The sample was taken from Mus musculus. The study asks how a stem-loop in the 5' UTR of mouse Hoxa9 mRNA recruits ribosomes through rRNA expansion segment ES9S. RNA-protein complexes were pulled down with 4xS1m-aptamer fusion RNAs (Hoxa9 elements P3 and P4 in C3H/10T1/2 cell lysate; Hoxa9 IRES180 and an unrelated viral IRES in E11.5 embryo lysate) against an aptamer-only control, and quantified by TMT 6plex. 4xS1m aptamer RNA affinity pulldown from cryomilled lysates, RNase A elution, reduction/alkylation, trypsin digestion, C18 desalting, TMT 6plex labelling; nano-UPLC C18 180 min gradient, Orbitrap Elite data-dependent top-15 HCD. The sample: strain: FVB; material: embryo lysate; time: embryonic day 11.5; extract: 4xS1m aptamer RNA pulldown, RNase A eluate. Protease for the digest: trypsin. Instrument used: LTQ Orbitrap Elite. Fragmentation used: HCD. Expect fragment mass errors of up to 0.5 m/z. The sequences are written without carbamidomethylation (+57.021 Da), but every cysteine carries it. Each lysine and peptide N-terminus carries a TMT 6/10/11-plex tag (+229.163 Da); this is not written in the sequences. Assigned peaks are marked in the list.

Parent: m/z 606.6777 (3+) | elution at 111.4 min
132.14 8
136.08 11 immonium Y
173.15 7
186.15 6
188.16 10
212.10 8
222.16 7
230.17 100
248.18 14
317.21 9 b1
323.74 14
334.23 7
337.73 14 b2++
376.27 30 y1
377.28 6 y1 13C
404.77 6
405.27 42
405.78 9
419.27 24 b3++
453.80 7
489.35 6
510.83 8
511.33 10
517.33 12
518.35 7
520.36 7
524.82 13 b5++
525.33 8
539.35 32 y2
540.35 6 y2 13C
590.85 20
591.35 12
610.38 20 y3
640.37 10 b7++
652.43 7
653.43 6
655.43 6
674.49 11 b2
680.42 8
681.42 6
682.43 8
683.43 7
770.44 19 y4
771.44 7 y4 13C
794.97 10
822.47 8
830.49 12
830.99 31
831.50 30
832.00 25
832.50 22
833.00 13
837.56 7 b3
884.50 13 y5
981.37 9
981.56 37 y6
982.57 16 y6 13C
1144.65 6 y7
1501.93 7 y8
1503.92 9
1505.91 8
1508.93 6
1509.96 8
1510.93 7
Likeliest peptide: SKYPNCAYK
Match confidence: 0.99
Elemental formula: C74[13C]12H135N16[15N]3O21S; Monoisotopic mass: 1817.0114 Da; Bond coverage: 8 of 8; Species: Bos taurus; Precursor neutral mass: 1817.011 Da; Residues whose order the peaks leave open: none